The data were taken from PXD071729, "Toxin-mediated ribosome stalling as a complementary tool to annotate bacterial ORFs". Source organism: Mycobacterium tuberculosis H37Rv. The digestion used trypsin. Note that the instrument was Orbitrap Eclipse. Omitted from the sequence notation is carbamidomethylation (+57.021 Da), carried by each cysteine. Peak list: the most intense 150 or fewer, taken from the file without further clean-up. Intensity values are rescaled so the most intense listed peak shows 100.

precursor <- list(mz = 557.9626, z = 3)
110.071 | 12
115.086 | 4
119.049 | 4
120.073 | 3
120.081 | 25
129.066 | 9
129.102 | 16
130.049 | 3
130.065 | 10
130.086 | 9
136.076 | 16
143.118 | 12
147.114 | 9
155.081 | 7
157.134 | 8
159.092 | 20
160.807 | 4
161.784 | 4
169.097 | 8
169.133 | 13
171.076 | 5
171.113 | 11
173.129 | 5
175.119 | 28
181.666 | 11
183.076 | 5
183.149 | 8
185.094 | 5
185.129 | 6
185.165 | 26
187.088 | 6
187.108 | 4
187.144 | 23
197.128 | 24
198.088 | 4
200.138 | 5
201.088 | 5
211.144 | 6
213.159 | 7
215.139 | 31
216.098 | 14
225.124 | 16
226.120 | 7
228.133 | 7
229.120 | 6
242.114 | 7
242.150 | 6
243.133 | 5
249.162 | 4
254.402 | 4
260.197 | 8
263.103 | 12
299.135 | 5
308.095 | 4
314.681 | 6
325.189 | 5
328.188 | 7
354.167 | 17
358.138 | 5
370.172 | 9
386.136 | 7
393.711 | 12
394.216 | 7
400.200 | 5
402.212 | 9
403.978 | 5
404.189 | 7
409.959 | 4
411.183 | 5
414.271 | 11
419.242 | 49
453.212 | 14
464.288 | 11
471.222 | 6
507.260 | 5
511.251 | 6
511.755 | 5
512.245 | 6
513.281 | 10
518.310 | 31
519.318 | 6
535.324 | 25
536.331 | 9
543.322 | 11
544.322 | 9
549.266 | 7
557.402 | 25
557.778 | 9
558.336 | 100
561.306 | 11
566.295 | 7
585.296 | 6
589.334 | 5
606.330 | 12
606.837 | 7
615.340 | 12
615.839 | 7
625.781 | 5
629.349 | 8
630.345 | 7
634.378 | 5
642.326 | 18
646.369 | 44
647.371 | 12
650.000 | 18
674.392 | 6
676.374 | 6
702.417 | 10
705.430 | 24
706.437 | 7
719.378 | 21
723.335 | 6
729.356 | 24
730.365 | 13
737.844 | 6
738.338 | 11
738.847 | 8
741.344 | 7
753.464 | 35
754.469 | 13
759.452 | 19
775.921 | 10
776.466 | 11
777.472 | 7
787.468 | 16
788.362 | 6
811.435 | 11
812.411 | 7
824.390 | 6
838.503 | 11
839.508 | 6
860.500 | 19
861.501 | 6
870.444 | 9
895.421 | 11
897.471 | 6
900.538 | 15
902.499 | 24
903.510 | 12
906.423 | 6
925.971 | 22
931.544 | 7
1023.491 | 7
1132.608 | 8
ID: EIEAPGSGATLQVPFR
Conf.: 99%
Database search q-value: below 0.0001
Organism: Mycobacterium tuberculosis
Neutral mass: 1670.866 Da
Order taken from the database: E1-I2, E3-A4, G6-G8, P14-F15
Matched peaks: 175.119 = y1+; 419.242 = y3+; 518.310 = y4+; 646.369 = y5+; 759.452 = y6+; 860.500 = y7+; 931.544 = y8+; 1132.608 = y11+; 615.340 = y12++; 243.133 = b2+; 741.344 = b8+; 402.212 = y3-NH3+; 606.330 = y12-H2O++; 225.124 = b2-H2O+; 354.167 = b3-H2O+; 723.335 = b8-H2O+; 895.421 = b10-H2O+; 215.139 = a2+; 226.120 = internal APG; 242.114 = internal PGS; 299.135 = internal PGSG; 325.189 = internal QVP; 370.172 = internal PGSGA; 471.222 = internal PGSGAT; 120.081 = immonium F; 519.318 = y4+ iso1; 606.837 = y12-H2O++ iso1; 615.839 = y12++ iso1; 647.371 = y5+ iso1; 861.501 = y7+ iso1
Likely interfering peptide: TNLGHTEAAAGIAGFIK, 3+, precursor 557.63. Ions: 147.114 = y1+; 216.098 = b2+; 260.197 = y2+; 464.288 = y4+; 535.324 = y5+; 705.430 = y7+; 776.466 = y8+; 824.390 = b8+; 1023.491 = b11+